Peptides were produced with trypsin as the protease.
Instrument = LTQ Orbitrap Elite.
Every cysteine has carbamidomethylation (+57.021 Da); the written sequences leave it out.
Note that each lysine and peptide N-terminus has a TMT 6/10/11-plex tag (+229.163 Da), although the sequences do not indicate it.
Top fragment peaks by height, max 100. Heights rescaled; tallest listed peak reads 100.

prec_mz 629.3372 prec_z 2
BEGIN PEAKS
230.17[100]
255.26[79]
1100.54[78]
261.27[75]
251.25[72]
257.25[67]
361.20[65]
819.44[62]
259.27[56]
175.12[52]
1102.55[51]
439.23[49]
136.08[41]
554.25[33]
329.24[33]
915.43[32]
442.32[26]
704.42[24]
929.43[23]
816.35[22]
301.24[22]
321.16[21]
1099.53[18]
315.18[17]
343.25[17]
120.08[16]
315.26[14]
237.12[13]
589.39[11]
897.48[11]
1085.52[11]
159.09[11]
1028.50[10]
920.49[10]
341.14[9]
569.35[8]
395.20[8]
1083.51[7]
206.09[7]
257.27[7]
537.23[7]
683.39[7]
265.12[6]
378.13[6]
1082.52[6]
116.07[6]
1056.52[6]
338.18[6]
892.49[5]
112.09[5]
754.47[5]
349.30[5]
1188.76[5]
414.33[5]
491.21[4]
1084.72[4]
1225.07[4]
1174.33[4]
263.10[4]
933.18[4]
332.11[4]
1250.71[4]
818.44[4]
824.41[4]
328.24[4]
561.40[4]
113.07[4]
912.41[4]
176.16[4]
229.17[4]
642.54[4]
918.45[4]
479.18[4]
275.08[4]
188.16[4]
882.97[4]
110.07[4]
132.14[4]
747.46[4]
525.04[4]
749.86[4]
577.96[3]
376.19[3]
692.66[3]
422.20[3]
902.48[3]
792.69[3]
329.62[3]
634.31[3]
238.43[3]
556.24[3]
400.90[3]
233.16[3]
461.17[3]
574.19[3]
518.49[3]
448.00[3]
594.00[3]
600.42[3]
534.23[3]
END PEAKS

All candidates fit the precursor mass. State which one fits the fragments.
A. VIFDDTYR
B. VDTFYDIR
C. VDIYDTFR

Result: A, VIFDDTYR.

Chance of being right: 99%
Matched peaks:
Imm-R-NH3: 112.09
Imm-F: 120.08
Imm-Y: 136.08
y1+: 175.12
intact tag: 230.17
a1+: 301.24
y2-NH3+: 321.16
b1+: 329.24
int. DDT: 332.11
y2+: 338.18
int. IFD: 376.19
int. FDD: 378.13
a2+: 414.33
y3-NH3+: 422.20
y3+: 439.23
b2+: 442.32
int. FDDT: 479.18
int. IFDD: 491.21
y4-NH3+: 537.23
y4+: 554.25
a3+: 561.40
b3+: 589.39
b4+: 704.42
y6+: 816.35
b5+: 819.44
a6+: 892.49
b6-H2O+: 902.48
y7-NH3+: 912.41
b6+: 920.49
y7+: 929.43